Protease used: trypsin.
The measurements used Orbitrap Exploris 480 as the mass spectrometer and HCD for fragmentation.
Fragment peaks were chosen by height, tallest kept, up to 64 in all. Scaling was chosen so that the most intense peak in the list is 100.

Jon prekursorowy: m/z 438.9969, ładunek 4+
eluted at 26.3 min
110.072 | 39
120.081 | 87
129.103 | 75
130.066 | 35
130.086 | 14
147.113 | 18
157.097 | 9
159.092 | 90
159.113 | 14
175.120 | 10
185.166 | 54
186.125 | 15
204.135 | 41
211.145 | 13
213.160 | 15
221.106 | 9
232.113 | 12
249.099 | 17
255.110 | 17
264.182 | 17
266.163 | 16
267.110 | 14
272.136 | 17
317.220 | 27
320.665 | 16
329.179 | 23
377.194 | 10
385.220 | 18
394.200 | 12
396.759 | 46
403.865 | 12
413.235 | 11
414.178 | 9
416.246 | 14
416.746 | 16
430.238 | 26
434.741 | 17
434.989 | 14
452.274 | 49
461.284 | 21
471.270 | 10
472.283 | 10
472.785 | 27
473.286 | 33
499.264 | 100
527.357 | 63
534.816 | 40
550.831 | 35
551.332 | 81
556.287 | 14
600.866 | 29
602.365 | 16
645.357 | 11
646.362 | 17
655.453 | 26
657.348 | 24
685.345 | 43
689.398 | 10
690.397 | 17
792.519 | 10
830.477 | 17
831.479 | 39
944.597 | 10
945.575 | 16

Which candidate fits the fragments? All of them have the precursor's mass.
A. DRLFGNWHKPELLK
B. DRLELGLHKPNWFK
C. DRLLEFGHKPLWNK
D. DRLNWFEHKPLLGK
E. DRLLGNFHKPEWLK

Candidate D: DRLNWFEHKPLLGK.

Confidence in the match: very high, 99%
Peak assignments:
mz,ion
147.113,y1
204.135,y2
317.220,y3
159.113,y3 2+
527.357,y5
264.182,y5 2+
655.453,y6
792.519,y7
396.759,y7 2+
461.284,y8 2+
534.816,y9 2+
272.136,b2
385.220,b3
499.264,b4
685.345,b5
129.103,y1-H2O
130.086,y1-NH3
186.125,y2-H2O
452.274,y8-H2O 2+
255.110,b2-NH3
471.270,a4
657.348,a5
434.741,parent-NH3 4+
211.145,int. PL
249.099,int. EH-H2O
266.163,int. HK
267.110,int. EH
414.178,int. FEH
110.072,imm. H
120.081,imm. F
159.092,imm. W
434.989,parent-NH3 4+ 13C